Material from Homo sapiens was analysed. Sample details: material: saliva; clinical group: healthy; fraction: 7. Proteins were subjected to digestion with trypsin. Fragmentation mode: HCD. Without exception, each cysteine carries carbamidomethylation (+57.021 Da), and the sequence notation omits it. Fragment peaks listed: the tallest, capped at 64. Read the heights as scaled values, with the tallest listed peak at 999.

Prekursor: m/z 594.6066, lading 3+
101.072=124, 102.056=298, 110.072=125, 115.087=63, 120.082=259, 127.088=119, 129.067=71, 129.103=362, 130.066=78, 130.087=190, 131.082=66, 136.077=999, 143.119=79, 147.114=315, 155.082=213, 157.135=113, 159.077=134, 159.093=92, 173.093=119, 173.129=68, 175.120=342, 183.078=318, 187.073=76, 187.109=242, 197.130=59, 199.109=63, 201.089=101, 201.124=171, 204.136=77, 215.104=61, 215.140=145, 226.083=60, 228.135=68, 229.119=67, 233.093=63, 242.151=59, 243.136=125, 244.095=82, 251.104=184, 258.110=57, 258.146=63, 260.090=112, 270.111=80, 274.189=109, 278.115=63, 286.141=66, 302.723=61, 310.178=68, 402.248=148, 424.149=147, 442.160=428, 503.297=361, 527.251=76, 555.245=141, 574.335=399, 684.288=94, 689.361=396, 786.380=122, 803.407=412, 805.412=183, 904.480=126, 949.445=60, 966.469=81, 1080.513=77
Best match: (ac)-TGSGDIENYNDATQVR
Confidence: 0.99
Chemical formula: C72H112N22O31 | Theoretical neutral mass: 1780.7864 Da | Precursor mass error: +6.5 ppm | Share of listed intensity explained: 63% | Bonds covered: 10 of 15 | Precursor neutral mass: 1780.798 Da
Labelled peaks:
  101.072 immonium Q
  102.056 immonium E
  136.077 immonium Y
  159.077 int(DA-CO)
  173.093 a2
  175.120 y1
  183.078 b2-H2O
  187.073 int(DA)
  201.089 b2
  201.124 int(DI-CO)
  215.140 int(IE-CO)
  226.083 int(EN-H2O)
  228.135 int(QV)
  229.119 int(DI)
  243.136 int(IE)
  244.095 int(EN)
  260.090 int(SGD)
  270.111 b3-H2O
  274.189 y2
  278.115 int(NY)
  286.141 int(GDI)
  402.248 y3
  442.160 b5-H2O
  503.297 y4
  555.245 b6-H2O
  574.335 y5
  684.288 b7-H2O
  689.361 y6
  786.380 y7-NH3
  803.407 y7
  949.445 y8-NH3
  966.469 y8
  1080.513 y9